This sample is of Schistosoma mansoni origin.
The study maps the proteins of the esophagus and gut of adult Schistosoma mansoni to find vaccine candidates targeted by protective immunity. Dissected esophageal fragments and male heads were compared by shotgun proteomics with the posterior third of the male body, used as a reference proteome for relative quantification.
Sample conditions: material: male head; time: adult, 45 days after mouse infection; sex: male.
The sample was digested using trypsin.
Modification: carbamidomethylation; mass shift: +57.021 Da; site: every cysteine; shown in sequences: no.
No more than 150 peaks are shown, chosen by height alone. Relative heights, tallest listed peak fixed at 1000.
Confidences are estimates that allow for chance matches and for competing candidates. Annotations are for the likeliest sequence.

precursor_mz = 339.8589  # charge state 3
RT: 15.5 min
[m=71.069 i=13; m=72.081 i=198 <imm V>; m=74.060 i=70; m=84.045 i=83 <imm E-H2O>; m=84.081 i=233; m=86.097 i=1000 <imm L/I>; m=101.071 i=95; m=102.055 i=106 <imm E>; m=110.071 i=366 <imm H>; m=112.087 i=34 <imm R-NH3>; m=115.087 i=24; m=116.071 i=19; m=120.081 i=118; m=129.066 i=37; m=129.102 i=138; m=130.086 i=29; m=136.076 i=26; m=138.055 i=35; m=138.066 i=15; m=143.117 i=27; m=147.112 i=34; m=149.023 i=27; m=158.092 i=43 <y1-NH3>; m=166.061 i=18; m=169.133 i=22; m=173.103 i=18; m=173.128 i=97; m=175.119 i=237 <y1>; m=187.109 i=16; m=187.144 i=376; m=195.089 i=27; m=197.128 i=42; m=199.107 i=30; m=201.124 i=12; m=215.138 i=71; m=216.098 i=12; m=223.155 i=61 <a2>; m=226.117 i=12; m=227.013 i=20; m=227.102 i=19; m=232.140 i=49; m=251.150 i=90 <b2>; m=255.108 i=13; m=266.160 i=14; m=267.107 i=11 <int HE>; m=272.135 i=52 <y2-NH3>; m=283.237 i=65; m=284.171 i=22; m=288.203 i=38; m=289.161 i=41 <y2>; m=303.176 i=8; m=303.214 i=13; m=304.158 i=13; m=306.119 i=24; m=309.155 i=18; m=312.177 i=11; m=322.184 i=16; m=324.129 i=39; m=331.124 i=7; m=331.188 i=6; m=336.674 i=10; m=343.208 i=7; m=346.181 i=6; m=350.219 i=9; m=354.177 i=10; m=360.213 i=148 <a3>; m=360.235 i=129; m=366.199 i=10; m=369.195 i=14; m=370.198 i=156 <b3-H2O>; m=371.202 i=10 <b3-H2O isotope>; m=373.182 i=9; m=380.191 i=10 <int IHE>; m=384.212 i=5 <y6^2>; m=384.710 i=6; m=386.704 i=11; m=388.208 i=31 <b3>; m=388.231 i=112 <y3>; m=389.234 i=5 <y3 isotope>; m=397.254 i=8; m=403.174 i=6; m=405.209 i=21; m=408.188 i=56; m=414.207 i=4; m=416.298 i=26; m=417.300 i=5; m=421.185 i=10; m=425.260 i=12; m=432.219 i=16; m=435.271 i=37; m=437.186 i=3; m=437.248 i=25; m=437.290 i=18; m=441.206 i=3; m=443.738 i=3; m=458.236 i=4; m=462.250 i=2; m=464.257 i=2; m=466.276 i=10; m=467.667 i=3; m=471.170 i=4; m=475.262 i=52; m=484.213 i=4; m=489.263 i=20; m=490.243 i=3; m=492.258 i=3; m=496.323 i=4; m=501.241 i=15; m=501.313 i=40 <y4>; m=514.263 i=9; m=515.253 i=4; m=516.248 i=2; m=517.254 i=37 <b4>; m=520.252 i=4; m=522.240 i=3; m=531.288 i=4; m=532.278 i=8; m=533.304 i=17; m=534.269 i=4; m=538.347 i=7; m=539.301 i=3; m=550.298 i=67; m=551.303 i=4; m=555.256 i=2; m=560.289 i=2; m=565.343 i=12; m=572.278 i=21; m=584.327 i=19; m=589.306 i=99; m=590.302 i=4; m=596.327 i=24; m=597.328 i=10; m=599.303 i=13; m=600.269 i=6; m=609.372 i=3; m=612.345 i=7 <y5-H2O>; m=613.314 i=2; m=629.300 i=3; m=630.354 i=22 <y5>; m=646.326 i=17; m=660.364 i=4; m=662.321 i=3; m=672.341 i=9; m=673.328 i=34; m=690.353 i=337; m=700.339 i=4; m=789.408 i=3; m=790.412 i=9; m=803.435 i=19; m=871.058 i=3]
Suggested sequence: HIHEIVNR (0.90)
PTMs: none; Elemental formula: C44H72N16O12; Precursor mass error: +3.2 ppm; Explained intensity: 45%; Backbone bonds with an ion: 6 of 7; From protein: Mitochondrial 60S ribosomal protein L7/L12,putative (G4LVG9); Position in protein: 51-58; Measured neutral mass: 1016.555 Da; Residues whose order the peaks leave open: H1-I2